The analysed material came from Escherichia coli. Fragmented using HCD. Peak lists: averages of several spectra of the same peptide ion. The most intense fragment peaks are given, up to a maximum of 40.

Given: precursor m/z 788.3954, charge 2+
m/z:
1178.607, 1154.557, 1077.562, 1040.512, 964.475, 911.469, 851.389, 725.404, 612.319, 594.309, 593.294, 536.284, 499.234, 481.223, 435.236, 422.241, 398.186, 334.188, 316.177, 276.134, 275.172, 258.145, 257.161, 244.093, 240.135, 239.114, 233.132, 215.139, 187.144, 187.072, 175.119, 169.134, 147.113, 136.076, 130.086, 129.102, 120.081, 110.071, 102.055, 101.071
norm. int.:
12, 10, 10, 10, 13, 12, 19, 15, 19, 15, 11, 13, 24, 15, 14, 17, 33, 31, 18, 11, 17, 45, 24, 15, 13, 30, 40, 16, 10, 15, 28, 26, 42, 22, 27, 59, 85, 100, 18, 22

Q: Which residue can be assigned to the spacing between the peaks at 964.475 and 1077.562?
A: The gap is 113.087, which matches leucine or isoleucine (L/I), residue mass 113.084.

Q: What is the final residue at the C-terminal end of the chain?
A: Residue: lysine (K).

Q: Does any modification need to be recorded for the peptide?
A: Yes, this peptide has oxidation on M1.

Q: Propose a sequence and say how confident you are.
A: M(ox)IHTLLGEENFQK (high)

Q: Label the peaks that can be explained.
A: y1 +K (147.113); y2 +Q (275.172); y3 +F (422.241); y4 +N (536.284); y7 +GEE (851.389); y8 +L (964.475); y9 +L (1077.562); y10 +T (1178.607); b3 +M(ox)IH (398.186); b4 +T (499.234); b5 +L (612.319); b6 +L (725.404); b8 +GE (911.469); b9 +E (1040.512); b10 +N (1154.557); y1-H2O (129.102); y1-NH3 (130.086); y2-H2O (257.161); y2-NH3 (258.145); b3-CH4SO (334.188); b4-CH4SO (435.236); b4-H2O (481.223); b5-H2O (594.309); a2 (233.132); internal-GE (187.072); internal-TL-CO (187.144); internal-TL (215.139); internal-HT (239.114); internal-EN (244.093); internal-FQ (276.134); immonium Q (101.071); immonium E (102.055); immonium H (110.071); immonium F (120.081)

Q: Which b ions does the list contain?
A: b3, b4, b5, b6, b8, b9 and b10.

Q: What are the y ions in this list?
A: y1, y2, y3, y4, y7, y8, y9 and y10.

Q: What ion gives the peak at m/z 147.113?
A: The signal at m/z 147.113 corresponds to y1, namely the last residue (K), charge 1+.